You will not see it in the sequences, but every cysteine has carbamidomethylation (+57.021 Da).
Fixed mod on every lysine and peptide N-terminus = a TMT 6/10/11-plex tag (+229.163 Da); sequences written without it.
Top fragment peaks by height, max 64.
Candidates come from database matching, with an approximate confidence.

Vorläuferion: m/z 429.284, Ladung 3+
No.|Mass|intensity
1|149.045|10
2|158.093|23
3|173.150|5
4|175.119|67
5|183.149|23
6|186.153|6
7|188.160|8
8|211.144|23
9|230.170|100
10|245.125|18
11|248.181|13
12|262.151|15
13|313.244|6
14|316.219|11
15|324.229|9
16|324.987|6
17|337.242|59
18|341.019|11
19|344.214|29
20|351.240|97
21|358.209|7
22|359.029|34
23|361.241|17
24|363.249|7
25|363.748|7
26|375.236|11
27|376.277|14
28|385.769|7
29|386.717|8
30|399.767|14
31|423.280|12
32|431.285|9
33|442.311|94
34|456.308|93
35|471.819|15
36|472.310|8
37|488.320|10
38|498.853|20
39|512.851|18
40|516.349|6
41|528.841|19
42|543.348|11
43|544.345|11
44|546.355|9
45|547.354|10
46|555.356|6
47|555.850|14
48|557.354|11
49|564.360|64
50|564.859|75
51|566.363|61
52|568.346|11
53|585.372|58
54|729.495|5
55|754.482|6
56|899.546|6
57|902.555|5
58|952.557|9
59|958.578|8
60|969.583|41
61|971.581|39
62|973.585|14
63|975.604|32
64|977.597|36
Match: NKPLISR
Estimated confidence: near certain
Modified residues: only the fixed ones
Formula: C52[13C]8H106N14[15N]2O14
Theoretical neutral mass: 1284.8284 Da
Explained intensity: 41%
Cleavages seen: 6 of 6
Neutral mass: 1284.830 Da
Stretches of unproven order: none
Peaks accounted for:
175.119 y1
262.151 y2
375.236 y3
488.320 y4
585.372 y5
471.819 y6^2
344.214 b1
351.240 b2^2
399.767 b3^2
456.308 b4^2
512.851 b5^2
158.093 y1-17
245.125 y2-17
358.209 y3-17
568.346 y5-17
316.219 a1
423.280 parent-18^3
324.229 internal PLI
230.170 tag ion

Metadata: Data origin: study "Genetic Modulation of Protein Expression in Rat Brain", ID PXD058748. Material from Rattus norvegicus was analysed. The enzyme used for digestion was trypsin. Spectra were recorded on Orbitrap Fusion using HCD fragmentation.